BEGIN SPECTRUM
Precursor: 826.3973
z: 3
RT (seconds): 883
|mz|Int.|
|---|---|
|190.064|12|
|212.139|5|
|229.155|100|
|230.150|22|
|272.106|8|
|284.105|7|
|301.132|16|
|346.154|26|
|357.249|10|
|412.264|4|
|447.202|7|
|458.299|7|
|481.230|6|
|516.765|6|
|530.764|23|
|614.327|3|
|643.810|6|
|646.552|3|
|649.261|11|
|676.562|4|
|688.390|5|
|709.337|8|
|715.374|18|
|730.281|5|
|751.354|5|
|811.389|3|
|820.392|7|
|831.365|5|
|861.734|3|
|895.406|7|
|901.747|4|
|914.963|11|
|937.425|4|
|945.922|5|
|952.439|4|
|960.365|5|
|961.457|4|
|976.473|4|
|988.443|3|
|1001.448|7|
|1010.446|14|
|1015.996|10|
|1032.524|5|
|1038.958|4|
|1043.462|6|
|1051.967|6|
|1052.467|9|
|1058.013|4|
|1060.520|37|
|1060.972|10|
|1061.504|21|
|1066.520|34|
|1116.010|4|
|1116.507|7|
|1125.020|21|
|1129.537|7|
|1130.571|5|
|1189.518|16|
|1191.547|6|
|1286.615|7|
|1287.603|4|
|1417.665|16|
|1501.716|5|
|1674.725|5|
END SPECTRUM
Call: C(+57.02)K(+57.02)TSDGRVVPESQC(+57.02)QTETKPL [60%]; else (+57.02)-C(+57.02)KTSDGRVVPESQC(+57.02)QTETKPL [25%]
The doubt is over which residue is modified.
Source protein: ADAMTS-like protein 2 (Adamtsl2, Q7TSK7)
Residues: 770-790
Taxon: Mus musculus
Precursor neutral mass: 2476.170 Da
Peak labels (first sequence):
- y2, 229.155
- b9, 1060.520
- y19++, 1066.520
- b2, 346.154
- b9++, 530.764
- int. TK, 230.150
- b19++, 1125.020
- y12, 1417.665
- b17++, 1010.446
- y16++, 914.963
- b5, 649.261
- b18++, 1060.972
- y18++, 1015.996
- y3, 357.249
- b18-NH3++, 1052.467
- y12++, 709.337
- p-H2O+++, 820.392
- b17-H2O++, 1001.448
- b15++, 895.406
- y4, 458.299
- b3, 447.202
- b11, 1286.615
- b19-NH3++, 1116.507
- b11++, 643.810
- b18-H2O++, 1051.967
- b8++, 481.230
- b13++, 751.354
- b14++, 831.365
- b16++, 945.922
- y6, 688.390
- int. PESQC(+57.02)Q, 730.281
- a9, 1032.524
- int. TK-H2O, 212.139
- b13, 1501.716
- y19-NH3++, 1058.013
- int. GRVV, 412.264
- y8, 976.473
- b8, 961.457
- b19-H2O++, 1116.010

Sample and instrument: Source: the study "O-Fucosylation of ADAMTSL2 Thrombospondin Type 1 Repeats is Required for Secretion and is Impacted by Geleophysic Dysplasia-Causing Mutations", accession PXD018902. Sample organism: Mus musculus. Experimental condition: strain: HEK293T (expression host); material: purified recombinant ADAMTSL2-Myc-6xHis protein. Protease for the digest: chymotrypsin. Fragment spectra were generated by HCD and measured on Q Exactive.